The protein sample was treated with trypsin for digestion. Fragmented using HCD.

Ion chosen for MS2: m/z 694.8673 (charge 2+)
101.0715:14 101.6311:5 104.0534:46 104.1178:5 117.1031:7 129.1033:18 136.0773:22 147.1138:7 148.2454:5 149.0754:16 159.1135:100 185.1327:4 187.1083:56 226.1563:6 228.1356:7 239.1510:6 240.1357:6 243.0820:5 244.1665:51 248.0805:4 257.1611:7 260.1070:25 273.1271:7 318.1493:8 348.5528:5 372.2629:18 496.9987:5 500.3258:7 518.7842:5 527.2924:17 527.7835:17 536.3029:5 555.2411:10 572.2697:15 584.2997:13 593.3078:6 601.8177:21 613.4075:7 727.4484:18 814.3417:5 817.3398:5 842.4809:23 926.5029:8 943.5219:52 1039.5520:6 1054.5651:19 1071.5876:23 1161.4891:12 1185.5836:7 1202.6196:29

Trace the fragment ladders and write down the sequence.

The uncharged mass of the precursor at m/z 694.8673 (2+) is 1387.720 Da.

The y series is read from the C-terminus and starts from water plus a proton (19.018):
y1 147.1138: +128.0960 = K
y2 244.1665: +97.0527 = P
y3 372.2629: +128.0964 = K
y4 500.3258: +128.0629 = Q
y5 613.4075: +113.0817 = L/I
y6 727.4484: +114.0409 = N
y7 842.4809: +115.0325 = D
y8 943.5219: +101.0410 = T
y9 1071.5876: +128.0657 = Q
y10 1202.6196: +131.0320 = M
Final y -> MH+: 186.11 = possibly S + V

b-ion series, N-terminus onward, starting at 1.007 (a proton):
b2 187.1083: +186.1010 = possibly S + V
b3 318.1493: +131.0410 = M

Together the steps give [gap 186.1010]MQTDNLQKPK, with each open stretch written as its mass. Read L as L or I.

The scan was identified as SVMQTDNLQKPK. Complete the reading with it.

SV weighs 186.100, for the gap of 186.1010.
Whole peptide: calculated 1387.713 Da, measured 1387.720.

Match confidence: high
Labelled peaks: immonium Q 101.0715 | immonium M 104.0534 | y1-H2O 129.1033 | y1 147.1138 | a2 159.1135 | b2 187.1083 | y2-H2O 226.1563 | int. NL 228.1356 | y2 244.1665 | int. QK 257.1611 | int. MQ 260.1070 | b3 318.1493 | y3 372.2629 | y4 500.3258 | y9-H2O 2+ 527.2924 | y9-NH3 2+ 527.7835 | y9 2+ 536.3029 | y10-NH3 2+ 593.3078 | y10 2+ 601.8177 | y5 613.4075 | y6 727.4484 | y7 842.4809 | y8-NH3 926.5029 | y8 943.5219 | y9-NH3 1054.5651 | y9 1071.5876 | y10-NH3 1185.5836 | y10 1202.6196